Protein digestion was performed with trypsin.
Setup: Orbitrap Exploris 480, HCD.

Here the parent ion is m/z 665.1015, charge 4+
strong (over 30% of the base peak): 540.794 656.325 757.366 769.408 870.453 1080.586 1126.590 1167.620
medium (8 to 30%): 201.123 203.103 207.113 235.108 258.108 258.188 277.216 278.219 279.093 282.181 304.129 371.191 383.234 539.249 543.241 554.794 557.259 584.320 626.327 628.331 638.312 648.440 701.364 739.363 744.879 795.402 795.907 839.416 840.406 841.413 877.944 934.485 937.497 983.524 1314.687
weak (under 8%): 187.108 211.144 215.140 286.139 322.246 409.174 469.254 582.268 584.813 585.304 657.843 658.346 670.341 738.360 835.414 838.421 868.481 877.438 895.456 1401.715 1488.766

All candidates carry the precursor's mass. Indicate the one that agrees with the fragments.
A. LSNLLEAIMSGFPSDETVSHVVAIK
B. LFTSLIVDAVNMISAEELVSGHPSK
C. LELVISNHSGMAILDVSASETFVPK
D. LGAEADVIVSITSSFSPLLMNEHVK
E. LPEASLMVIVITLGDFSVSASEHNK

D, which is LGAEADVIVSITSSFSPLLMNEHVK. Looking at matched b and y ions, we get 1 for A, 0 for B, 0 for C, 22 for D and 2 for E.

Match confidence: 0.99
Peak assignments: y9 = 1080.586, b7 = 656.325, y6 = 757.366, y10 = 1167.620, b8 = 769.408, y7 = 870.453, y9++ = 540.794, b10-H2O = 937.497, y5 = 626.327, y10++ = 584.320, b6 = 557.259, int(GAE) = 258.108, y14++ isotope = 795.907, y13++ = 744.879, int(SI) = 201.123, y14++ = 795.402, y6-H2O = 739.363, y11 = 1314.687, b7-H2O = 638.312, int(SF) = 235.108, b4 = 371.191, b6-H2O = 539.249, a7 = 628.331, y12++ = 701.364, y8 = 983.524, int(SF-CO) = 207.113, y3 = 383.234, int(SSFS) = 409.174, b9 = 868.481, y11++ isotope = 658.346, y12 = 1401.715, y13 = 1488.766, y16++ = 895.456, int(VS) = 187.108, int(ADV) = 286.139, int(IT) = 215.140, int(PL) = 211.144, y11++ = 657.843